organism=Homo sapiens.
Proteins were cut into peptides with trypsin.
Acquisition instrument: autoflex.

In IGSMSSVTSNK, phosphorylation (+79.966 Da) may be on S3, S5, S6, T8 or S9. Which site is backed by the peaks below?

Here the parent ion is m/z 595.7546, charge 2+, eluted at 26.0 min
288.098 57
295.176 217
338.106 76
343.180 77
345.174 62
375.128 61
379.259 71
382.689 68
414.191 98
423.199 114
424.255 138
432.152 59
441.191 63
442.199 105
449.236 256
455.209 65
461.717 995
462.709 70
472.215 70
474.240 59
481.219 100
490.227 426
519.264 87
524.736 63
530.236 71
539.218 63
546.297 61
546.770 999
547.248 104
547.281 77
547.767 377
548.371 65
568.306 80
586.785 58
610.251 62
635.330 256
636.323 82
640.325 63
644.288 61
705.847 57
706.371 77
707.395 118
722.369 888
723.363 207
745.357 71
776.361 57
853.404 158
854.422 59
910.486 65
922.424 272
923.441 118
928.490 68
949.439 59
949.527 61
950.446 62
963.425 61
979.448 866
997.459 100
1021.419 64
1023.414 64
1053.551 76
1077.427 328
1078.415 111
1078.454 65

The modified residue is S3: IGS[Phospho]MSSVTSNK. Putting the modification on S3 matches b3 at 338.106, y7 at 722.369 and y8 at 853.404; putting it on S5 does not. It is S3, and not S6, that fits y6 at 635.330, y7 at 722.369 and y8 at 853.404. The modification must be on S3, not on T8, to fit y4 at 449.236, y6 at 635.330 and y7 at 722.369.

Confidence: 99%
Peak assignments: 338.106 (b3), 449.236 (y4), 461.717 (y9-H3PO4 2+), 490.227 (y10-H3PO4 2+), 539.218 (y10 2+), 546.770 (parent-H3PO4 2+), 635.330 (y6), 722.369 (y7), 745.357 (b8-H3PO4), 853.404 (y8), 922.424 (y9-H3PO4), 979.448 (y10-H3PO4), 1077.427 (y10)